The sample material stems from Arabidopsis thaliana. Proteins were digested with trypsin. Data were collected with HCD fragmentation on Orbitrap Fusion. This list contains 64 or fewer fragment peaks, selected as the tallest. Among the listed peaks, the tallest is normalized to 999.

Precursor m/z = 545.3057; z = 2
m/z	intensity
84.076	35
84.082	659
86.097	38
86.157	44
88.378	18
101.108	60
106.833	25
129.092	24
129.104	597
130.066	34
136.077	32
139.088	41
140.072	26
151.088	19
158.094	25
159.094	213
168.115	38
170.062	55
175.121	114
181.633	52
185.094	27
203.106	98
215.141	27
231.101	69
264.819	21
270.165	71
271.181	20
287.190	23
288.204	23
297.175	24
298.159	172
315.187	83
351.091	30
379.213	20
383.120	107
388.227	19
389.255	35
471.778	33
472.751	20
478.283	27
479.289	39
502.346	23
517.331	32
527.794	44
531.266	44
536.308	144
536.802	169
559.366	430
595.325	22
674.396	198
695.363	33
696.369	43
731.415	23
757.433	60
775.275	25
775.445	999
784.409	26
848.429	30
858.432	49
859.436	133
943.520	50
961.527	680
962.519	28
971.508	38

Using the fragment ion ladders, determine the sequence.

The precursor ion at m/z 545.3057 carries charge 2+, so its neutral mass is 1088.597 Da.

y fragments, read from the C-terminus, starting with one water and one proton (19.018):
y1 175.121: +156.103 = R
y2 288.204: +113.083 = L/I
y3 389.255: +101.051 = T
y4 502.346: +113.091 = L/I
y5 559.366: +57.020 = G
y6 674.396: +115.030 = D
y7 775.445: +101.049 = T
y8 961.527: +186.082 = W
Subtract the last y ion from the whole peptide (MH+): 128.08 = K

b fragments, read from the N-terminus, starting with one proton (1.007):
b2 315.187: +314.180 = a gap (could be K + W, in either order)
b4 531.266: +216.079 = a gap (could be C + L/I, or D + T, or E + S, in either order)

We match the spectrum to KWTDGLTLR, calculated mass 1088.598 Da. Note that the steps do not separate L from I.

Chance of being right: 99%
Fragment assignments: 84.082 = Imm-K-17 | 86.097 = Imm-L/I | 101.108 = a1 | 158.094 = y1-17 | 159.094 = Imm-W | 175.121 = y1 | 215.141 = int. LT | 271.181 = y2-17 | 287.190 = a2 | 288.204 = y2 | 297.175 = b2-18 | 298.159 = b2-17 | 315.187 = b2 | 388.227 = y7^2 | 389.255 = y3 | 472.751 = y8-17^2 | 502.346 = y4 | 531.266 = b4 | 536.308 = p-18^2 | 536.802 = p-17^2 | 559.366 = y5 | 674.396 = y6 | 757.433 = y7-18 | 775.445 = y7 | 784.409 = b7-18 | 943.520 = y8-18 | 961.527 = y8